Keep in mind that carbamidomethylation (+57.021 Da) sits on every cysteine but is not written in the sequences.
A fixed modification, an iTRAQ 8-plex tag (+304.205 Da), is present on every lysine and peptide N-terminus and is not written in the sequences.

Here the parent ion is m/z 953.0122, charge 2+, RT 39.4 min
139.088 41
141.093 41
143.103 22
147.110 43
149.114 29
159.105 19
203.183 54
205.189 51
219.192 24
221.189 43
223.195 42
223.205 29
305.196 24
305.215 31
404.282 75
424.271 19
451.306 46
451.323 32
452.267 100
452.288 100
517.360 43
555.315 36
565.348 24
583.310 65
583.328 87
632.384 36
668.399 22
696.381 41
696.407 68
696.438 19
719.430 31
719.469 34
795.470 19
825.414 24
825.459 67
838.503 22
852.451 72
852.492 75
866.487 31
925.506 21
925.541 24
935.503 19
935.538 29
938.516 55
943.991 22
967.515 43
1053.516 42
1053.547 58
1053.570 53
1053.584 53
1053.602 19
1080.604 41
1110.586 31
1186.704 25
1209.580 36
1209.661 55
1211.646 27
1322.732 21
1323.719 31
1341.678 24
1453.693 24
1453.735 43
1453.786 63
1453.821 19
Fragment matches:
y1 +K 451.323
y4 +TEN 795.470
y5 +G 852.492
y6 +D 967.515
y7 +L 1080.604
y8 +E 1209.661
y9 +I 1322.732
y10 +M 1453.735
b1 +F 452.288
b2 +M 583.328
b3 +I 696.407
b4 +E 825.459
b5 +L 938.516
b6 +D 1053.570
b7 +G 1110.586
b8 +T 1211.646
a3 668.399
whole tag 305.215
Leading candidate: FMIELDGTENK (prob. 99%)
Mods: only the fixed ones
Precursor error: -4.0 ppm
Explained intensity: 34%
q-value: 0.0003
Protein: Beta-enolase (ENO3, A0ABI7ZTA7)
Protein's organism: Felis catus
Precursor neutral mass: 1904.010 Da
Residues the ladder does not order: E9-N10

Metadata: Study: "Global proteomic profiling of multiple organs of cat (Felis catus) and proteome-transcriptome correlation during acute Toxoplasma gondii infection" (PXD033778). Taxonomy: Felis catus. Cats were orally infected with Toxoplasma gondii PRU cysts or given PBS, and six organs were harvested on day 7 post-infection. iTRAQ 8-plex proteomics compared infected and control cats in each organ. Experimental condition: time: 7 days post-infection. The enzyme used for digestion was trypsin. Note that the instrument was TripleTOF 5600.